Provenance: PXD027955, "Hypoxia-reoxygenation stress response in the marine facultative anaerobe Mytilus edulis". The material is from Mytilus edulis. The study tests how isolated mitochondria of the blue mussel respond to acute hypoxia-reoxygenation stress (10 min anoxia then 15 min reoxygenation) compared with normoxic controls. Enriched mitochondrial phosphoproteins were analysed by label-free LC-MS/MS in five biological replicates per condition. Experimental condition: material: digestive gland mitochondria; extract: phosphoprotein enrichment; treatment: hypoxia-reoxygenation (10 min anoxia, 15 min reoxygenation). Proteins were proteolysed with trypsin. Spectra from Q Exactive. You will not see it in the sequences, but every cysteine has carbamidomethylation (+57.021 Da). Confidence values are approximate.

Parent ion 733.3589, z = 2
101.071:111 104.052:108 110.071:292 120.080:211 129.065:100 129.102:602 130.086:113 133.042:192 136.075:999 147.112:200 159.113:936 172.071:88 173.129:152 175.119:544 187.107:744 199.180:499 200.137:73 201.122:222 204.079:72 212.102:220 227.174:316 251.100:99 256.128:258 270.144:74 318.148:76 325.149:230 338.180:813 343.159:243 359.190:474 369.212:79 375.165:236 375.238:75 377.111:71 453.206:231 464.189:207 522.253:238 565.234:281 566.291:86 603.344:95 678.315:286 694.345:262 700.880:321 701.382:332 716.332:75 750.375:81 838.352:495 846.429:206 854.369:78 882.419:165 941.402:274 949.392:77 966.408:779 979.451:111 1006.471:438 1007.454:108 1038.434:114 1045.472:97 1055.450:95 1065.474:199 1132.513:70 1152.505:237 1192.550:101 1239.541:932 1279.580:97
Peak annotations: 175.119 [y1 +R] | 464.189 [y3 +CE] | 565.234 [y4 +T] | 678.315 [y5 +L] | 838.352 [y6 +C] | 966.408 [y7 +Q] | 1065.474 [y8 +V] | 1152.505 [y9 +S] | 1239.541 [y10 +S] | 227.174 [b2 +IL] | 949.392 [y7-NH3] | 199.180 [a2] | 375.165 [CLT internal] | 101.071 [Imm-Q] | 133.042 [Imm-C(cam)]
Best match: ILSSVQCLTCER
Assignment confidence: 0.99
Mods: only the fixed ones; Chemical formula: C59H104N18O21S2; Mass error: -2.2 ppm; Backbone bonds with an ion: 9 of 11; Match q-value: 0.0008; Observed mass: 1464.703 Da
Probably co-isolated: KFVEVM(+15.99)NDYNSCQIDYR (3+), giving 338.180 [y2] | 375.238 [b3] | 453.206 [y3] | 566.291 [y4] | 603.344 [b5] | 694.345 [y5] | 750.375 [b6] | 941.402 [y7] | 979.451 [b8] | 1055.450 [y8]